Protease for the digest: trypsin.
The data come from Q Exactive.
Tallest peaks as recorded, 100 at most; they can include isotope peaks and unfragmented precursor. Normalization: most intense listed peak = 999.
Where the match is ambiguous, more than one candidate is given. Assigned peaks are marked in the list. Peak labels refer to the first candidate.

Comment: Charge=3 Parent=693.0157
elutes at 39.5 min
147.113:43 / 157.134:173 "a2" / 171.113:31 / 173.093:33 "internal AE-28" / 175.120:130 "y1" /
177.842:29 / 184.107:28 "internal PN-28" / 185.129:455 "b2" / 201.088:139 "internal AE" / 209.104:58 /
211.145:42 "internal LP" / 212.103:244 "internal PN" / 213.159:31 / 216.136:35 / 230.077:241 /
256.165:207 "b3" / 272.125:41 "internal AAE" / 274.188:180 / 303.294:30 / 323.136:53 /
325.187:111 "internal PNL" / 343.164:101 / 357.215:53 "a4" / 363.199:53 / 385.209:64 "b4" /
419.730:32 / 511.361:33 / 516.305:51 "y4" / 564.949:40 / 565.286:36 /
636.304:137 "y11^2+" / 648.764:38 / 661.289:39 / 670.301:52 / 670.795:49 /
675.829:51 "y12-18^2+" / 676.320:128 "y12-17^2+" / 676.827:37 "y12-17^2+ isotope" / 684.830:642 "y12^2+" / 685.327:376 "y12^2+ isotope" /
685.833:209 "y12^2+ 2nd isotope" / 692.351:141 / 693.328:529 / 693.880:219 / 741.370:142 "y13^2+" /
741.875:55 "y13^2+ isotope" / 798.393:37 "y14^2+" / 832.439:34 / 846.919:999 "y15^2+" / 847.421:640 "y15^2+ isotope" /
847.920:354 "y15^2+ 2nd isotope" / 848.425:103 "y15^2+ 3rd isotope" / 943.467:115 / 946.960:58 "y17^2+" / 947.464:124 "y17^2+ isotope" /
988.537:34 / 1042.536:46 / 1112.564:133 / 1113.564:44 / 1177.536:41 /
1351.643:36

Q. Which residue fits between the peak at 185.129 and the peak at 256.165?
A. They sit 71.036 apart, and that matches alanine (A) (residue mass 71.037).

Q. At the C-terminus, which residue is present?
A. Arginine, R.

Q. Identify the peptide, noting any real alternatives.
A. {"LAAEPNLPPGEVEEDGRQR": "99%"}